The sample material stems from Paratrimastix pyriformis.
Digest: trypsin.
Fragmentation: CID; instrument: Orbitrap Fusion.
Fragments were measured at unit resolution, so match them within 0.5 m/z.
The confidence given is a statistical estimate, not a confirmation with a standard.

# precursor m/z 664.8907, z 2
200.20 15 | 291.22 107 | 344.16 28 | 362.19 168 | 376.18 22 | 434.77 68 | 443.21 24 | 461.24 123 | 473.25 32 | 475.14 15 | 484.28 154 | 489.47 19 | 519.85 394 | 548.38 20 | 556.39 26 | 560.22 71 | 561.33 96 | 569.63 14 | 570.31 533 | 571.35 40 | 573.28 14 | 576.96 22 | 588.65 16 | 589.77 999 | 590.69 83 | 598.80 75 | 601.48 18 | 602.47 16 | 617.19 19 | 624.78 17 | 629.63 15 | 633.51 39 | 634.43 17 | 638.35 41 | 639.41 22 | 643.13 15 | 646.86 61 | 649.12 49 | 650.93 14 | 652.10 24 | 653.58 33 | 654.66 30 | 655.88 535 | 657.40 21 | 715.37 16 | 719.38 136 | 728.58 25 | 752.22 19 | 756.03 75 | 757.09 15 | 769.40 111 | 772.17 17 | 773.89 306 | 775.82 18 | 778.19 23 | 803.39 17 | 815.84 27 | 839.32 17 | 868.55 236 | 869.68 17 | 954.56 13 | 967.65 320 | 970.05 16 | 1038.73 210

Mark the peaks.
291.22 = y3 +TGN | 362.19 = y4 +A | 461.24 = y5 +V | 560.22 = y6 +V | 769.40 = b5 | 868.55 = b6 +V | 967.65 = b7 +V | 1038.73 = b8 +A | 344.16 = y4-H2O | 443.21 = y5-H2O | 655.88 = p-H2O^2+ | 869.68 = b6 iso1

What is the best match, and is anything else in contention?
(tmt)-AQQLVVVATGN
ID confidence: firm, 99%
Lower-ranked matches: n/a